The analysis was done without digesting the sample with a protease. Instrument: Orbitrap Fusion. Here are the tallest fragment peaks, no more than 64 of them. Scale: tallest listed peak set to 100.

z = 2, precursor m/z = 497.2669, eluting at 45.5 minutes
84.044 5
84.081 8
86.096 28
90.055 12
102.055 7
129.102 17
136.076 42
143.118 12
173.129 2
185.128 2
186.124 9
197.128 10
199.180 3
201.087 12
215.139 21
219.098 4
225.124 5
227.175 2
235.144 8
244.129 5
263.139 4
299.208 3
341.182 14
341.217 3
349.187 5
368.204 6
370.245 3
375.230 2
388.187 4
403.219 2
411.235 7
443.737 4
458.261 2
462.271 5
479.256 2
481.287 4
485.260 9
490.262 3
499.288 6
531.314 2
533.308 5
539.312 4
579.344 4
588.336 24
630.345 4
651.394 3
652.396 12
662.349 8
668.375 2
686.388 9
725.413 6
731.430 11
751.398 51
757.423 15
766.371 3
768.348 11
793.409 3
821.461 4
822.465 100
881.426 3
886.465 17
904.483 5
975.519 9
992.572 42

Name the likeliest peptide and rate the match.
ELYGKIAEA
Est. probability: 0.99

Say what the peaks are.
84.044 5 imm. E-H2O
84.081 8 imm. K-NH3
86.096 28 imm. L/I
90.055 12 y1
102.055 7 a1
129.102 17 unassigned
136.076 42 imm. Y
143.118 12 unassigned
173.129 2 unassigned
185.128 2 unassigned
186.124 9 unassigned
197.128 10 unassigned
199.180 3 unassigned
201.087 12 y2-H2O
215.139 21 a2
219.098 4 y2
225.124 5 b2-H2O
227.175 2 unassigned
235.144 8 unassigned
244.129 5 unassigned
263.139 4 unassigned
299.208 3 int(GKI)
341.182 14 unassigned
341.217 3 unassigned
349.187 5 int(YGK)
368.204 6 unassigned
370.245 3 int(GKIA)
375.230 2 unassigned
388.187 4 b3-H2O
403.219 2 y4
411.235 7 unassigned
443.737 4 b8-H2O^2
458.261 2 unassigned
462.271 5 int(LYGK)
479.256 2 unassigned
481.287 4 unassigned
485.260 9 unassigned
490.262 3 unassigned
499.288 6 unassigned
531.314 2 y5
533.308 5 unassigned
539.312 4 unassigned
579.344 4 unassigned
588.336 24 y6
630.345 4 unassigned
651.394 3 unassigned
652.396 12 unassigned
662.349 8 unassigned
668.375 2 unassigned
686.388 9 b6-H2O
725.413 6 unassigned
731.430 11 unassigned
751.398 51 y7
757.423 15 b7-H2O
766.371 3 unassigned
768.348 11 unassigned
793.409 3 unassigned
821.461 4 unassigned
822.465 100 unassigned
881.426 3 unassigned
886.465 17 b8-H2O
904.483 5 b8
975.519 9 unassigned
992.572 42 unassigned
Looks chimeric with: GLPNRLPPGA/2 at m/z 496.29, with 244.13 -> y3; 341.18 -> y4; 651.39 -> b6; 821.46 -> y8